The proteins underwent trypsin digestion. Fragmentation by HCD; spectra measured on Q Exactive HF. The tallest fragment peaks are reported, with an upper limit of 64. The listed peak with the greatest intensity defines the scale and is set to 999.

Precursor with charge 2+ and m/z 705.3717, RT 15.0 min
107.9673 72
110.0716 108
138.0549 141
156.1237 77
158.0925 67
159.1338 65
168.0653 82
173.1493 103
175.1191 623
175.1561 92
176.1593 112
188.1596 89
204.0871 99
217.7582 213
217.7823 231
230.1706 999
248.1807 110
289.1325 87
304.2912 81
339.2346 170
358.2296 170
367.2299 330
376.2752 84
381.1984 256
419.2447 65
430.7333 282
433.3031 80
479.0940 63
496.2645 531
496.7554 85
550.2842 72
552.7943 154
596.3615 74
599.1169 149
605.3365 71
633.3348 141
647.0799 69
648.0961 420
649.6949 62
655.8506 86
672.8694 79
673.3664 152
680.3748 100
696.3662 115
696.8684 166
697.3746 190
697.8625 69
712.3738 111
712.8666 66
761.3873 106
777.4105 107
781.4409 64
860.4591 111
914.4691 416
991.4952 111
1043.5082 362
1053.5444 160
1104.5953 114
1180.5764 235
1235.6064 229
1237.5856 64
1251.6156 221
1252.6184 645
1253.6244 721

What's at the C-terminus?
R, arginine.

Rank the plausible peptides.
(tmt)-HEHQVMLMR
Estimated confidence: 99%
Lower-ranked matches: -

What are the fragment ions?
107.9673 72 none
110.0716 108 H immonium
138.0549 141 none
156.1237 77 none
158.0925 67 y1-NH3
159.1338 65 none
168.0653 82 none
173.1493 103 none
175.1191 623 y1
175.1561 92 none
176.1593 112 none
188.1596 89 none
204.0871 99 none
217.7582 213 none
217.7823 231 none
230.1706 999 whole tag
248.1807 110 none
289.1325 87 y2-NH3
304.2912 81 none
339.2346 170 a1
358.2296 170 none
367.2299 330 b1
376.2752 84 none
381.1984 256 b4 2+
419.2447 65 y3
430.7333 282 b5 2+
433.3031 80 none
479.0940 63 none
496.2645 531 none
496.7554 85 none
550.2842 72 y4
552.7943 154 b7 2+
596.3615 74 none
599.1169 149 none
605.3365 71 a3
633.3348 141 b3
647.0799 69 none
648.0961 420 none
649.6949 62 none
655.8506 86 none
672.8694 79 none
673.3664 152 none
680.3748 100 none
696.3662 115 parent-H2O 2+
696.8684 166 parent-H2O 2+ M+1
697.3746 190 parent-H2O 2+ M+2
697.8625 69 none
712.3738 111 none
712.8666 66 none
761.3873 106 b4
777.4105 107 y6
781.4409 64 none
860.4591 111 b5
914.4691 416 y7
991.4952 111 b6
1043.5082 362 y8
1053.5444 160 none
1104.5953 114 b7
1180.5764 235 none
1235.6064 229 none
1237.5856 64 none
1251.6156 221 none
1252.6184 645 none
1253.6244 721 none

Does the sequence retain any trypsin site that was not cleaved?
None present.